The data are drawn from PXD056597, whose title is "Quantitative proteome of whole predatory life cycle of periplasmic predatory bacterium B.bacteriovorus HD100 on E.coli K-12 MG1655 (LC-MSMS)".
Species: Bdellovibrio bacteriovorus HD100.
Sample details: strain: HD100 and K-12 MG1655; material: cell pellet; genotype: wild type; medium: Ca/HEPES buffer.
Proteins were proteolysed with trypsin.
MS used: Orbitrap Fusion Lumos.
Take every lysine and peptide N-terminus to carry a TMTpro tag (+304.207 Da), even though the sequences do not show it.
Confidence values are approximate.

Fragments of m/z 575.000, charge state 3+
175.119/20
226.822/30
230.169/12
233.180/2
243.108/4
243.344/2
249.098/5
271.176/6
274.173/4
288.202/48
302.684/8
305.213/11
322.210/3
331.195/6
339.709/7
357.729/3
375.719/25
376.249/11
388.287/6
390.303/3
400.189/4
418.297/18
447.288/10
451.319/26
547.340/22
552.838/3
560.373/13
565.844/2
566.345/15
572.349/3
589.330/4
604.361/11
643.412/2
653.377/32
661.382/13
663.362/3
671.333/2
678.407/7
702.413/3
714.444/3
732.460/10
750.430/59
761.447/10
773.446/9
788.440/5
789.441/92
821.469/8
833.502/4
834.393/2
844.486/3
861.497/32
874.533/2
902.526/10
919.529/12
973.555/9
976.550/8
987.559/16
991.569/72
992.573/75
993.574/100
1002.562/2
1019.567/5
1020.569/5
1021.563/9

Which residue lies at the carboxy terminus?
K, lysine.

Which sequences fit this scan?
IEGGQIAPSDK
Probability: 0.99

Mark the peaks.
y1 = 451.319, y2 = 566.345, y3 = 653.377, y4 = 750.430, y4(2+) = 375.719, y5 = 821.469, b1 = 418.297, b2 = 547.340, b3 = 604.361, b4 = 661.382, b5 = 789.441, b6 = 902.526, b7 = 973.555, a1 = 390.303, a5 = 761.447, a6 = 874.533, internal GGQ = 243.108, whole tag = 305.213
Probable co-eluting peptide: AAITAELR (2+, m/z 574.85): y1 = 175.119, y2 = 288.202, b2 = 447.288, b3 = 560.373, y5 = 589.330, y6 = 702.413, b5 = 732.460, y7 = 773.446, b6 = 861.497